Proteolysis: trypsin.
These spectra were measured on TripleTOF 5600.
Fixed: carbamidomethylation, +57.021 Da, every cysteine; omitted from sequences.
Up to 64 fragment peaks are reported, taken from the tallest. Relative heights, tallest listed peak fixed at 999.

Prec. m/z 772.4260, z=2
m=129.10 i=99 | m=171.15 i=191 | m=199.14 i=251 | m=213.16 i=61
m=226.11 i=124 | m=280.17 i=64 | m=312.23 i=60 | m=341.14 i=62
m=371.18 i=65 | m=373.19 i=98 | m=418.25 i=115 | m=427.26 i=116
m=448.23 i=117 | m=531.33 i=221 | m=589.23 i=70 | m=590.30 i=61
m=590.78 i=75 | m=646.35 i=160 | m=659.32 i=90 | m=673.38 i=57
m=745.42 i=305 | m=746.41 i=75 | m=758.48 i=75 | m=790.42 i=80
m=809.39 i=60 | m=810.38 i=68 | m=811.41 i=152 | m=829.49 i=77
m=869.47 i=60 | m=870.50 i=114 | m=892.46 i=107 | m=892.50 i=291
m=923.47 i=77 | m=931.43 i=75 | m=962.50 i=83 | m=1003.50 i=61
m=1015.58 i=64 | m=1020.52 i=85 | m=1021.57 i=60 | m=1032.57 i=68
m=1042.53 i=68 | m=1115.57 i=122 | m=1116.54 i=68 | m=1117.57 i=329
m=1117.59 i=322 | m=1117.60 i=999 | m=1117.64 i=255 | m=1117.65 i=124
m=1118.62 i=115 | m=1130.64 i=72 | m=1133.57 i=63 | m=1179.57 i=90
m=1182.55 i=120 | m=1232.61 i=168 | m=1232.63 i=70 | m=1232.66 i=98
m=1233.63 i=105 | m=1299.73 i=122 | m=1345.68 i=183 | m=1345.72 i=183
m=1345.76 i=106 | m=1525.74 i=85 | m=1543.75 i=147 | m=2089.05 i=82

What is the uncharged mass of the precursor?
1542.837 Da, obtained as 2 × (m/z − 1.00728).

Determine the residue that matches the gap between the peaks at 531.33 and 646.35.
The step is 115.02; aspartate (D) has residue mass 115.03 and matches it.

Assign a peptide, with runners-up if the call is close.
VVLDPQFVDIGVSR (confidence 99%)

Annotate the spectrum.
a2 (171.15); b2 (199.14); b3 (312.23); y4 (418.25); b4 (427.26); y5 (531.33); y6 (646.35); y7 (745.42); y8 (892.50); y9-NH3 (1003.50); y10 (1117.60); y11 (1232.63); y11 isotope (1233.63); y12 (1345.72)

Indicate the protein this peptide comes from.
CAP domain-containing protein (YA0595_21965, A0AAW4E4W1), residues 120 to 133; it is shared, with other genes numbering 11.

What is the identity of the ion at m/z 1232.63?
At m/z 1232.63: y11, corresponding to the last 11 residues (DPQFVDIGVSR), charge 1+.

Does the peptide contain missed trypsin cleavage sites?
No.